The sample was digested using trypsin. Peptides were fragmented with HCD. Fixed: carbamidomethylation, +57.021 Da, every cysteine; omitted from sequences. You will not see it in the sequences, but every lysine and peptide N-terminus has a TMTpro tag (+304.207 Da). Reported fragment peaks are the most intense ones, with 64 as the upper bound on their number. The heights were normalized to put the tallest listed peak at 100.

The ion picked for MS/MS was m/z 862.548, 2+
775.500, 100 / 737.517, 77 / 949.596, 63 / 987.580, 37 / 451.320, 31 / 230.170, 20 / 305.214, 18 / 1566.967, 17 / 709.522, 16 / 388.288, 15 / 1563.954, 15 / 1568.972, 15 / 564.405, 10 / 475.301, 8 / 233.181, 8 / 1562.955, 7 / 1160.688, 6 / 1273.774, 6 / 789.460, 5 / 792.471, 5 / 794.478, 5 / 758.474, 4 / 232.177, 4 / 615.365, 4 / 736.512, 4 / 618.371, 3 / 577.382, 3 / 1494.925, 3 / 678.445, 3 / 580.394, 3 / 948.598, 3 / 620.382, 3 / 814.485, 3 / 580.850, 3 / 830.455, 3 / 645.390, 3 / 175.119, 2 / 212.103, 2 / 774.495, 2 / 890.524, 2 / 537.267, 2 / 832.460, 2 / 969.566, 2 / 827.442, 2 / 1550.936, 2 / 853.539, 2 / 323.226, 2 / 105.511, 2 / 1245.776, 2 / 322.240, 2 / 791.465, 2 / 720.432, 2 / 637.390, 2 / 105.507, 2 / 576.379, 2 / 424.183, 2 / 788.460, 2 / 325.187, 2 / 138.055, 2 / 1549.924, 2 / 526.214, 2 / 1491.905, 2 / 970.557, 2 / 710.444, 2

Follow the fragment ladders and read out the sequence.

In neutral form, the 2+ precursor at m/z 862.548 has a mass of 1723.081 Da.

Starting from water plus a proton (19.018), the y series reads from the C-terminus:
y1 451.320: +432.302 = K(+304.21)
y2 564.405: +113.085 = L/I
y3 678.445: +114.040 = N
y4 775.500: +97.055 = P
y5 890.524: +115.024 = D
y6 987.580: +97.056 = P
Delta mass, final y ion to intact peptide (MH+): 736.51 = K(+304.21) with the terminal +304.21

b series, N-terminal residue first, counted from a proton (1.007):
b1 737.517: +736.510 = K(+304.21) with the terminal +304.21
b3 949.596: +212.079 = a gap that could be D + P
b5 1160.688: +211.092 = a gap that could be N + P
b6 1273.774: +113.086 = L/I
Gap from the last b ion to MH+ - H2O: 432.30 = K(+304.21)

Peptide match KPDPNIK; calc. mass 1723.081 Da. The steps do not tell L from I, so the letters chosen there are not shown by the ladders.

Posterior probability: 99%
Annotation: 451.320 = y(1) +K | 564.405 = y(2) +I | 678.445 = y(3) +N | 775.500 = y(4) +P | 890.524 = y(5) +D | 987.580 = y(6) +P | 737.517 = b(1) +K | 949.596 = b(3) +PD | 1160.688 = b(5) +PN | 580.850 = b(5)++ | 1273.774 = b(6) +I | 637.390 = b(6)++ | 758.474 = y(4)-NH3 | 969.566 = y(6)-H2O | 970.557 = y(6)-NH3 | 709.522 = a(1) | 1245.776 = a(6) | 853.539 = parent-H2O++ | 212.103 = int. PN | 325.187 = int. PNI | 424.183 = int. PDPN | 537.267 = int. PDPNI | 305.214 = tag ion